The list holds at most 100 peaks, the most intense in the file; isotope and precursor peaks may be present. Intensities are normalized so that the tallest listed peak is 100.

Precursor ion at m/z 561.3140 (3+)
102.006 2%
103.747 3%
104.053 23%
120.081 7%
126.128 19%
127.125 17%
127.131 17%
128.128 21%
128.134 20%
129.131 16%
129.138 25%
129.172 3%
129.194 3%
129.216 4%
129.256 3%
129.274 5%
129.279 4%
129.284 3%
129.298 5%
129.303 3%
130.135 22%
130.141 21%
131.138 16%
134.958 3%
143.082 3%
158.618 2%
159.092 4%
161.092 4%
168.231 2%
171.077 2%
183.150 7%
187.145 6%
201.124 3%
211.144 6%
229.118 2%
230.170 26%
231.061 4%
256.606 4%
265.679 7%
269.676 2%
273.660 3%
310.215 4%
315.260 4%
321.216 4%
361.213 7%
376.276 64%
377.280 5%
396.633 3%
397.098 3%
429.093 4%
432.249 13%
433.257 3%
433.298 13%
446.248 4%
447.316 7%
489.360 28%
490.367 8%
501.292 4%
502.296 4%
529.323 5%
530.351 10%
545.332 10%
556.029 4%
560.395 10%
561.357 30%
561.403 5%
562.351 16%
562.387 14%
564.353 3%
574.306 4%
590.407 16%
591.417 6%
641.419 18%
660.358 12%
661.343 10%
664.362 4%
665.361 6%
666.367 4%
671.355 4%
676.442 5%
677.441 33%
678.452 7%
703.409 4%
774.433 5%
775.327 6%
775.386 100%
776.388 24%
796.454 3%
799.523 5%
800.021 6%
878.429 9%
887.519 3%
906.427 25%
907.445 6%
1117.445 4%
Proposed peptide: [TMT6plex]-MALDDMVSTLK[TMT6plex]
Estimated probability: 99%
Modified residues: a TMT 6/10/11-plex tag on the N-terminus and a TMT 6/10/11-plex tag on K11
Chemical formula: C67[13C]8H130N14[15N]2O22S2
Calculated mass: 1680.9196 Da
Error: +0.3 ppm
From protein: T-complex protein 1 subunit gamma (Cct3, Q6P502)
Measured neutral mass: 1680.920 Da
What each peak is: y1 at 376.276, y2 at 489.360, y3 at 590.407, y4 at 677.441, b1 at 361.213, b2 at 432.249, b3 at 545.332, b4 at 660.358, b5 at 775.386, b6 at 906.427, a6 at 878.429, int. LD-CO at 201.124, int. LD at 229.118, int. DD at 231.061, immonium M at 104.053, intact tag at 230.170, tag reporter at 126.128, tag reporter at 127.125, tag reporter at 127.131, tag reporter at 128.128, tag reporter at 128.134, tag reporter at 129.131, tag reporter at 129.138, tag reporter at 130.135, tag reporter at 130.141, tag reporter at 131.138, y1 M+1 at 377.280, y2 M+1 at 490.367, b5 M+1 at 776.388

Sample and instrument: Derived from Rattus norvegicus. The study asks how glucose stimulation changes protein phosphorylation and kinase activity over time in insulin-secreting rat beta-cells. INS-1E cells were exposed to high glucose (16.7 mM) or kept at low glucose (2.5 mM) for 5, 30 and 60 min. Samples were TMT10plex-multiplexed, so each run holds several conditions, and both phospho-enriched and non-enriched fractions were analysed. Conditions of this sample: strain: INS-1E; material: cell lysate; medium: Krebs-Ringer bicarbonate HEPES buffer; multiplexed conditions: high glucose 16.7 mM and low glucose 2.5 mM at 5, 30 and 60 min. Proteolysis was carried out with trypsin. Data were collected on LTQ Orbitrap Elite.